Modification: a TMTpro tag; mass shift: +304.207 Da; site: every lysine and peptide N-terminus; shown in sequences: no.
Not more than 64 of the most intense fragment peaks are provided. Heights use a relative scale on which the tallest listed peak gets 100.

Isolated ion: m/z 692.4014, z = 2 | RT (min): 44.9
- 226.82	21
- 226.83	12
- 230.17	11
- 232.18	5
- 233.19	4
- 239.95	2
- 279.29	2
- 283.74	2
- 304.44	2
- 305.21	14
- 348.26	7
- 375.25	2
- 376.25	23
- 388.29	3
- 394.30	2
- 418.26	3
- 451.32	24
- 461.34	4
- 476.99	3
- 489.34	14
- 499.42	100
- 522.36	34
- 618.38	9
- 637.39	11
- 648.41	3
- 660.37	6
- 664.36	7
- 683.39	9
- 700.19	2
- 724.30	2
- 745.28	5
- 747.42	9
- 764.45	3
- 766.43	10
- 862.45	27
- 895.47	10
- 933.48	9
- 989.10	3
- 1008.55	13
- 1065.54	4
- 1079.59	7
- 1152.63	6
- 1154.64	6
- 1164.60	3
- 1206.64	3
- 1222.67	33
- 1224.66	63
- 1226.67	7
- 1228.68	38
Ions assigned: 305.21 is whole tag; 348.26 is a1; 376.25 is b1; 451.32 is y1; 461.34 is a2; 489.34 is b2; 522.36 is y2; 618.38 is b3; 637.39 is y3; 683.39 is precursor-H2O²⁺; 747.42 is b4; 766.43 is y4; 862.45 is b5; 895.47 is y5; 933.48 is b6; 1008.55 is y6
Candidate sequences:
* AIEQ(deam)DAK 0.99
Modifications: deamidation on Q4; Molecular formula: C48[13C]14H104N10[15N]4O20; Monoisotopic mass: 1382.7902 Da; Share of listed intensity explained: 37%; Backbone bonds with an ion: 6 of 6; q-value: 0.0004; Precursor neutral mass: 1382.788 Da

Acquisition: Digested with trypsin. Instrument | Orbitrap Fusion Lumos.